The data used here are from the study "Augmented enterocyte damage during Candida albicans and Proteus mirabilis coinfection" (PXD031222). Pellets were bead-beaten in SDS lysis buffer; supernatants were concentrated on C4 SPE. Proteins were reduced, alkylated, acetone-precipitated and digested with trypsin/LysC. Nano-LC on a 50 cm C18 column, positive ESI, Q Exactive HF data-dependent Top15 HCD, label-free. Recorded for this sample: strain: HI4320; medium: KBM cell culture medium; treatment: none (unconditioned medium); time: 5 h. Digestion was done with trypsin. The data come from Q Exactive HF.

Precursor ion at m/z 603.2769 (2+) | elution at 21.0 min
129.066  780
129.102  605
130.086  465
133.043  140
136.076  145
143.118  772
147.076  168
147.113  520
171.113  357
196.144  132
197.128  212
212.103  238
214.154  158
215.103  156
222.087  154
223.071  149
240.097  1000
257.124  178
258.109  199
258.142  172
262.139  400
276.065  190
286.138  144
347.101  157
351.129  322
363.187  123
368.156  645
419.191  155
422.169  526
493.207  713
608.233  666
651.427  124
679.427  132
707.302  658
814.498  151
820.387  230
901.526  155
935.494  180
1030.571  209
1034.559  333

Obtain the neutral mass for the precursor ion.
(m/z − 1.00728) × 2 = 1204.539 Da.

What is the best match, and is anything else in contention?
1. EQQIVDAC(cam)DK (confidence 99%)

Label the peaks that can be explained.
| m/z | ion |
|---|---|
| 129.102 | y1-H2O |
| 130.086 | y1-NH3 |
| 133.043 | imm C(cam) |
| 147.113 | y1 |
| 215.103 | int(VD) |
| 240.097 | b2-H2O |
| 257.124 | int(QQ) |
| 258.109 | b2 |
| 262.139 | y2 |
| 276.065 | int(C(cam)D) |
| 286.138 | int(VDA) |
| 347.101 | int(DAC(cam)) |
| 368.156 | b3-H2O |
| 422.169 | y3 |
| 493.207 | y4 |
| 608.233 | y5 |
| 707.302 | y6 |
| 820.387 | y7 |
Further peaks fit a co-eluting peptide: AVVGRPVYSEK, 2+, precursor 602.84. Ions: b2 171.113, y3 363.187, b7 679.427, y8 935.494, y9 1034.559